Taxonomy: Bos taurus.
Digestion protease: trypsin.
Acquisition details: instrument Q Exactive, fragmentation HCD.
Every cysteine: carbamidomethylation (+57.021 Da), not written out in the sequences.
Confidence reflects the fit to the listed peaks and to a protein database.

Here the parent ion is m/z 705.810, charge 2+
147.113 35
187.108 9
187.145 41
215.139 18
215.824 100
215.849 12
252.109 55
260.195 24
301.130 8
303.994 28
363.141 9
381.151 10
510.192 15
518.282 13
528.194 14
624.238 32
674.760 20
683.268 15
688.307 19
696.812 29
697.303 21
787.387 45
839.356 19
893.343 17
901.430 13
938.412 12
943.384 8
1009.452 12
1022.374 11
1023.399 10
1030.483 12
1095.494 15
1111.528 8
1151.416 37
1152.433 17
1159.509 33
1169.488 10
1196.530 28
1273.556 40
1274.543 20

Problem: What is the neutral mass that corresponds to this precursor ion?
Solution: The expression (m/z − 1.00728) × 2 evaluates to 1409.605 Da.

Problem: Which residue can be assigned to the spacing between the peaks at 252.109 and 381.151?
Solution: Gap of 129.042 observed, consistent with residue mass 129.043 for glutamate (E).

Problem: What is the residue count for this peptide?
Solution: It has 12 residues.

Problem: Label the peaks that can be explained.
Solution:
147.11,y1
260.20,y2
518.28,y4
787.39,y7
901.43,y8
1030.48,y9
1159.51,y10
1273.56,y11
252.11,b2
381.15,b3
510.19,b4
624.24,b5
893.34,b8
1022.37,b9
1151.42,b10
363.14,b3-18
696.81,parent-18^2+
697.30,parent-17^2+
528.19,int(PGDEE)

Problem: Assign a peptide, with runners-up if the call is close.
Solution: {"HNEENPGDEEIK": 0.99}

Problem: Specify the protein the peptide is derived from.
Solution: Transcriptional regulator ATRX (ATRX, A0AAA9TT27), residues 1353 to 1364.

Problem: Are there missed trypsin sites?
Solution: No, none.